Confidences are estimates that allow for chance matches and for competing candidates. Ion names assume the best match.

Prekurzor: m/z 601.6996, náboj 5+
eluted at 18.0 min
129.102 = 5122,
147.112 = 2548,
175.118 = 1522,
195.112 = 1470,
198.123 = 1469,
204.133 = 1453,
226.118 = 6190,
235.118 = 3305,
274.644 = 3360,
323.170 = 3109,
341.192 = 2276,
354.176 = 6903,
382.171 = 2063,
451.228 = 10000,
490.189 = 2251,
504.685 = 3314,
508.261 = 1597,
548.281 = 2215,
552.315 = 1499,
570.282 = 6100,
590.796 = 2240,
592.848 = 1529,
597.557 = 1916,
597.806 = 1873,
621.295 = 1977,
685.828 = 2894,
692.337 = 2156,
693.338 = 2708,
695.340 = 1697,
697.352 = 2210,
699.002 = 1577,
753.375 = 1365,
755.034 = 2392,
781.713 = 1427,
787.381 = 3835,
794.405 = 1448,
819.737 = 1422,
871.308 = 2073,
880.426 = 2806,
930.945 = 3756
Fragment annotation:
ion	m/z
b4	451.228
b3	354.176
b2	226.118
y1-H2O	129.102
y21^3	787.381
y16^2	930.945
internal-PH	235.118
internal-QPP	323.170
y12^2	685.828
y8	880.426
y1	147.112
y20^3	755.034
y3	341.192
b5	548.281
y18^3	699.002
internal-PP	195.112
a2	198.123
y2	204.133
y22^3	819.737
Leading candidate: PQQPPPPPAPHPQQHPQQHPQN[Deamidated]QAHGK
Probability correct: 0.40
Alternatives: PQQPPPPPAPHPQQHPQQHPQNQ[Deamidated]AHGK (confidence 0.25); PQQPPPPPAPHPQQHPQQHPQ[Deamidated]NQAHGK (confidence 0.25)
Positional isomers that this scan does not fully resolve.
Source protein: Cytoskeleton-associated protein 4 (CKAP4, Q07065)
Residues: 40-66

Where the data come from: Sample species: Homo sapiens. Sample conditions: clinical group: histologically normal; time: fetal; material: testis; extract: basic reversed-phase peptide fractionation; method: basic reversed-phase fractionation, LTQ Orbitrap Elite; fraction: 28. Tandem mass spectra were obtained by HCD.